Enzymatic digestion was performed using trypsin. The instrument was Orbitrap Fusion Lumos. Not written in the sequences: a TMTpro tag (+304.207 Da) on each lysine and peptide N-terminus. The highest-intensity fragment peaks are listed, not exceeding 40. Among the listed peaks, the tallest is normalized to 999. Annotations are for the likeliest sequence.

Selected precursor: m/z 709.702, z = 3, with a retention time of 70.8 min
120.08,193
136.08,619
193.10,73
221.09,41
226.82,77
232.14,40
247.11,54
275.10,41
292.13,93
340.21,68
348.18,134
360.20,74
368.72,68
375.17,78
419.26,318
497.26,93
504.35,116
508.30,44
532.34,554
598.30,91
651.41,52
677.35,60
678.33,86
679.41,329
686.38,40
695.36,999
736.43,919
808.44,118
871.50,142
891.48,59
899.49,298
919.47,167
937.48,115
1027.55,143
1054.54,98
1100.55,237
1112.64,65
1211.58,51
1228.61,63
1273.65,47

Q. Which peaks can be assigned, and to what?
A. 232.14 y2+ +GR, 360.20 y3+ +Q, 497.26 y4+ +H, 598.30 y5+ +T, 695.36 y6+ +P, 348.18 y6++, 808.44 y7+ +I, 937.48 y8+ +T[Formyl], 1100.55 y9+ +Y, 1228.61 y10+ +Q, 419.26 b1+ +N, 532.34 b2+ +I, 679.41 b3+ +F, 736.43 b4+ +G, 899.49 b5+ +Y, 1027.55 b6+ +Q, 677.35 y6-H2O+, 678.33 y6-NH3+, 919.47 y8-H2O+, 1211.58 y10-NH3+, 504.35 a2+, 651.41 a3+, 871.50 a5+, 193.10 int. GY-CO, 221.09 int. GY, 292.13 int. YQ, 120.08 imm F, 136.08 imm Y

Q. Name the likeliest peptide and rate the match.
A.
1. NIFGYQYT[Formyl]IPTHQGR	fairly confident

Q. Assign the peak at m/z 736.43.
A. The signal at m/z 736.43 is annotated b4+: the first 4 residues (NIFG), charge 1+.

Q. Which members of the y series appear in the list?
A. y2, y3, y4, y5, y6, y7, y8, y9 and y10.

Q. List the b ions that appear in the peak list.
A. b1, b2, b3, b4, b5 and b6.